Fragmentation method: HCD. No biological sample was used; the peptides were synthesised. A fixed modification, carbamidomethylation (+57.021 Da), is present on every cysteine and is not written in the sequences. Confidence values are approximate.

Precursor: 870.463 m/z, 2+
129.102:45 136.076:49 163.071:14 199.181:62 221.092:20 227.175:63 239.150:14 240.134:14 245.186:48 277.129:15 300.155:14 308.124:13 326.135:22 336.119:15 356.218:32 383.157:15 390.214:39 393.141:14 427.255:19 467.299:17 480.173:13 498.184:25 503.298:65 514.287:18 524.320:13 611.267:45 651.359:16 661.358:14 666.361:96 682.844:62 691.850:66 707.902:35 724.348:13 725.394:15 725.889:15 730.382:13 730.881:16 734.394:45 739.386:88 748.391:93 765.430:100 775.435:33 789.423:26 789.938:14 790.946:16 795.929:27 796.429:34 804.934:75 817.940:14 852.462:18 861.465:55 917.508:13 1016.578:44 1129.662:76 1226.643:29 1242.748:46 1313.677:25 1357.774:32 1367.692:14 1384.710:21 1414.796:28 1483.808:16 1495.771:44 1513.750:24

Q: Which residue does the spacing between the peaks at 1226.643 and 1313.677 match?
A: Observed 87.034, residue mass 87.032, matched to serine (S).

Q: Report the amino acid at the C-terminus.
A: S, that is, serine.

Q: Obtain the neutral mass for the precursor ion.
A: The value is 1738.911 Da, the product of (m/z − 1.00728) and 2.

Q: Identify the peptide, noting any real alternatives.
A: LIEASFQKVILDGYGS [99%]

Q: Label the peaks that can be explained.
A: 136.076 is imm Y, 163.071 is y2, 199.181 is a2, 221.092 is int(GY), 227.175 is b2, 308.124 is y3-H2O, 326.135 is y3, 336.119 is int(DGY), 356.218 is b3, 383.157 is y4, 393.141 is int(DGYG), 427.255 is b4, 480.173 is y5-H2O, 498.184 is y5, 503.298 is int(FQKV), 514.287 is b5, 611.267 is y6, 661.358 is b6, 707.902 is b13++, 724.348 is y7, 817.940 is b15++, 861.465 is precursor-H2O++, 917.508 is b8, 1016.578 is b9, 1129.662 is b10, 1226.643 is y11, 1242.748 is b11, 1313.677 is y12, 1357.774 is b12, 1367.692 is y13-NH3, 1384.710 is y13, 1414.796 is b13, 1513.750 is y14

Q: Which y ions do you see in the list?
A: y2, y3, y4, y5, y6, y7, y11, y12, y13 and y14.